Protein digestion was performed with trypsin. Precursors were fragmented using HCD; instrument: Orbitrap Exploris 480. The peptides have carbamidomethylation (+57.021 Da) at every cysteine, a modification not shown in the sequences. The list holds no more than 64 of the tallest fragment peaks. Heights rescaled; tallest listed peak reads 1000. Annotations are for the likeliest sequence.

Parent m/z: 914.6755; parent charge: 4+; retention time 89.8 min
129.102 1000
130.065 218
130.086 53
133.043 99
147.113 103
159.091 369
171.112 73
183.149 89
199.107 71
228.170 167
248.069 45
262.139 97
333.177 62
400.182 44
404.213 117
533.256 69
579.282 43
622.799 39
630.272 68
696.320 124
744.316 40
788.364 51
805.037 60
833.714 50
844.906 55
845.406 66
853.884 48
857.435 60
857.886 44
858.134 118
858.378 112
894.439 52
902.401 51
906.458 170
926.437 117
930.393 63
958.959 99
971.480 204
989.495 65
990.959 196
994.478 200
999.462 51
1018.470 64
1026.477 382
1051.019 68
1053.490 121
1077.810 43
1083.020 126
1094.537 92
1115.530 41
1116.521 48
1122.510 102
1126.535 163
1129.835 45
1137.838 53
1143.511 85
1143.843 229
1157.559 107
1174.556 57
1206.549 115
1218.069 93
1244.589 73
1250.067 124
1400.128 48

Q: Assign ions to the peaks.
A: 147.113 [y1 +K]; 262.139 [y2 +D]; 333.177 [y3 +A]; 404.213 [y4 +A]; 533.256 [y5 +E]; 696.320 [y6 +Y]; 906.458 [y8 +PI]; 1053.490 [y9 +M(ox)]; 788.364 [y13²⁺]; 844.906 [y14²⁺ +I]; 926.437 [y15²⁺ +Y]; 990.959 [y16²⁺ +E]; 1026.477 [y17²⁺ +A]; 1083.020 [y18²⁺ +L]; 1126.535 [y19²⁺ +S]; 1206.549 [y20²⁺ +C]; 1250.067 [y21²⁺ +S]; 833.714 [y21³⁺]; 1400.128 [y24²⁺ +GGW]; 1143.511 [y30³⁺]; 857.886 [y30⁴⁺]; 228.170 [b2 +KV]; 857.435 [b8]; 971.480 [b10 +GG]; 1157.559 [b11 +W]; 579.282 [b11²⁺]; 1244.589 [b12 +S]; 622.799 [b12²⁺]; 129.102 [y1-H2O]; 130.086 [y1-NH3]; 989.495 [y9-CH4SO]; 894.439 [y15-CH4SO²⁺]; 958.959 [y16-CH4SO²⁺]; 994.478 [y17-CH4SO²⁺]; 1051.019 [y18-CH4SO²⁺]; 1094.537 [y19-CH4SO²⁺]; 1174.556 [y20-CH4SO²⁺]; 1218.069 [y21-CH4SO²⁺]; 171.112 [internal PT-CO]; 199.107 [internal PT]; 248.069 [internal SC]; 400.182 [internal PTSN]; 630.272 [internal PTSNTE]; 133.043 [imm(C(cam))]; 159.091 [imm(W)]; 845.406 [y14²⁺ isotope]; 858.134 [y30⁴⁺ isotope]; 858.378 [y30⁴⁺ 2nd isotope]; 1143.843 [y30³⁺ isotope]

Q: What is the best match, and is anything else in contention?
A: KVPTSNTEGGWSCSLAEYIRHNDM(ox)PIYEAADK - 0.99